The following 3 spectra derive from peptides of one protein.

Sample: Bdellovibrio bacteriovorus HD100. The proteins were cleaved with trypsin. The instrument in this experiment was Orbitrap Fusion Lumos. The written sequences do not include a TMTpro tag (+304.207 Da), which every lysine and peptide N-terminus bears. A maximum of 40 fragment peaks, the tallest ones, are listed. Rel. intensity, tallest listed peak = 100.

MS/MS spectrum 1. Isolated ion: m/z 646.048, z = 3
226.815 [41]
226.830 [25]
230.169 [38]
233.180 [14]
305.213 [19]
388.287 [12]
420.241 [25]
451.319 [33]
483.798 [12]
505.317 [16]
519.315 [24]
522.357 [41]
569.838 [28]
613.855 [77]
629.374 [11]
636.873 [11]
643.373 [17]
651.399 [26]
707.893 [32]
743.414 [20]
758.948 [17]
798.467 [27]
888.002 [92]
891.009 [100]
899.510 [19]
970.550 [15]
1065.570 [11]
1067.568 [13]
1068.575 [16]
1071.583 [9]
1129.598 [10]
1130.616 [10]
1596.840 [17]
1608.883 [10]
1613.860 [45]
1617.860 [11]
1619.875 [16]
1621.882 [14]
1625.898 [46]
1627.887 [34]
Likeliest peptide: DKNATFEAK
Confidence in the match: high, 99%
Fragment ions: intact tag 305.213; b1 420.241; y1 451.319; b3++ 483.798; b4++ 519.315; y2 522.357; b5++ 569.838; b6++ 643.373; y3 651.399; b7++ 707.893; b8++ 743.414; y8++ 758.948; y4 798.467; y5 899.510; y6 970.550; y7-NH3 1067.568; y7-NH3 iso1 1068.575

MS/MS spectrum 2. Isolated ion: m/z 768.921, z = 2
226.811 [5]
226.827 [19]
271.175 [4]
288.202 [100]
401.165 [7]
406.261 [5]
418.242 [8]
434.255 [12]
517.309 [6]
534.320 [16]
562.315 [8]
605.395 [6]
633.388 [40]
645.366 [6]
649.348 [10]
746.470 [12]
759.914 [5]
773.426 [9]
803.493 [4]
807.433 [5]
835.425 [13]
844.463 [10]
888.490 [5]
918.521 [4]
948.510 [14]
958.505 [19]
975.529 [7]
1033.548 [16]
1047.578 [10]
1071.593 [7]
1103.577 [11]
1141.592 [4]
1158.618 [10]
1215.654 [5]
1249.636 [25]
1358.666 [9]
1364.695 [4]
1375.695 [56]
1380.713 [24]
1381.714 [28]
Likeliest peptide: EQSWLVSDLR
Confidence in the match: high, 99%
Fragment ions: y2-NH3 271.175; y2 288.202; a1 406.261; b1 434.255; a2 534.320; b2 562.315; b3 649.348; prec-H2O++ 759.914; a4 807.433; b4 835.425; y7 888.490; b5 948.510; y8-NH3 958.505; y8 975.529; b6 1047.578; y9 1103.577; b8 1249.636

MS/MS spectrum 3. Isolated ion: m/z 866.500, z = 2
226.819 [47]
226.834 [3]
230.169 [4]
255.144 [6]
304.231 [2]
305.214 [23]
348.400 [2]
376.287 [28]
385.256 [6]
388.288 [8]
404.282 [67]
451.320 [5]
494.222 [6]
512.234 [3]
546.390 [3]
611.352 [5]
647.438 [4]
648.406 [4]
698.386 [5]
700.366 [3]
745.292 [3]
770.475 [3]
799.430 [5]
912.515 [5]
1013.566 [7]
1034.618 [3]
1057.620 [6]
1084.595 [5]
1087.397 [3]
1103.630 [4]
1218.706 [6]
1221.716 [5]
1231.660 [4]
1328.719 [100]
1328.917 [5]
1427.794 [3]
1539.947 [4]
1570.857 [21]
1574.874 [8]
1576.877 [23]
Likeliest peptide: VPFATITSPELPR
Confidence in the match: high, 99%
Fragment ions: y2-NH3 255.144; intact tag 305.214; a1 376.287; y3 385.256; b1 404.282; y5 611.352; b3 648.406; y6 698.386; y7 799.430; y8 912.515; y9 1013.566; b7 1034.618; y10 1084.595; b9 1218.706; y11 1231.660; y12 1328.719

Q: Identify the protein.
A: Putative exonuclease (Bd3140, Q6MIL5).

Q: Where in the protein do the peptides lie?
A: EQSWLVSDLR (24-33), VPFATITSPELPR (602-614), DKNATFEAK (851-859).

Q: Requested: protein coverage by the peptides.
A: Residues covered: 32; residues in the protein: 907; coverage: 4%.